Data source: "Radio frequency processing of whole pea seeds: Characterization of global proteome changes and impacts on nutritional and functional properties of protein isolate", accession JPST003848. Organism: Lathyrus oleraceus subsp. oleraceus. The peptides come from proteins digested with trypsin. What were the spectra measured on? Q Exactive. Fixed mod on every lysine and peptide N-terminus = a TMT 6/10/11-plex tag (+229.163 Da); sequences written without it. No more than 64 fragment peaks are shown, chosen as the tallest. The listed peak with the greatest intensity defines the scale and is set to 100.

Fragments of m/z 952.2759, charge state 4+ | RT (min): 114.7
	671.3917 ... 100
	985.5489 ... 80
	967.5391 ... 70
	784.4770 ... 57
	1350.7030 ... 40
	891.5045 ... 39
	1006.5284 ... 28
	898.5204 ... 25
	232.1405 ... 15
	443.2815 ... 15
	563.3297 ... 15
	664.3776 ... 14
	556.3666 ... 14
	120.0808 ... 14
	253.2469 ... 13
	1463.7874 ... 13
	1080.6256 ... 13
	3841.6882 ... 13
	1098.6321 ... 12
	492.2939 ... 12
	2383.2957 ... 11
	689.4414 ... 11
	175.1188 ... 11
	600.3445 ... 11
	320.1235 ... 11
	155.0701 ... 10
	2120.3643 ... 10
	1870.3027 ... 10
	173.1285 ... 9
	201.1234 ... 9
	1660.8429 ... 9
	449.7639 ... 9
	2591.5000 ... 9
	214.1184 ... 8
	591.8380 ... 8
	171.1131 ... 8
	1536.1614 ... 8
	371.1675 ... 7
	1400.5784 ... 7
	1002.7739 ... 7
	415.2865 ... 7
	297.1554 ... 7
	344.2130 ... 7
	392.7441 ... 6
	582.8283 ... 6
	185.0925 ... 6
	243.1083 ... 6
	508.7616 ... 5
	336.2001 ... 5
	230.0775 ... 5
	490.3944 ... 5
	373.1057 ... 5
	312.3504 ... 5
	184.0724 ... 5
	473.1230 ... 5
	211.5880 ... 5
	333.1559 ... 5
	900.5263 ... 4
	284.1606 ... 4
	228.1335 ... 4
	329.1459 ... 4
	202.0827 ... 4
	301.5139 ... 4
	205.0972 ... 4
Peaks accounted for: 175.12: y1, 232.14: y2, 492.29: y4, 563.33: y5, 664.38: y6, 891.50: y8, 1006.53: y9, 1350.70: y13, 1463.79: y14, 344.21: b1, 443.28: b2, 556.37: b3, 671.39: b4, 784.48: b5, 898.52: b6, 985.55: b7, 1098.63: b8, 967.54: b7-H2O, 1080.63: b8-H2O, 415.29: a2, 171.11: internal IG, 173.13: internal SL-CO, 184.07: internal NS-H2O, 201.12: internal SL, 202.08: internal NS, 205.10: internal GF, 214.12: internal VGG, 228.13: internal IN, 230.08: internal DN, 243.11: internal GQG, 320.12: internal GFD, 329.15: internal VDN, 333.16: internal QGF, 120.08: immonium F
Proposed peptide: NVLDINSLTTVGGVIGQGFDILGSTVDNLTAFLGR (prob. 99%)
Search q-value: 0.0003; Order taken from the database: T9-I21, G23-V26, N28-L29, F32-L33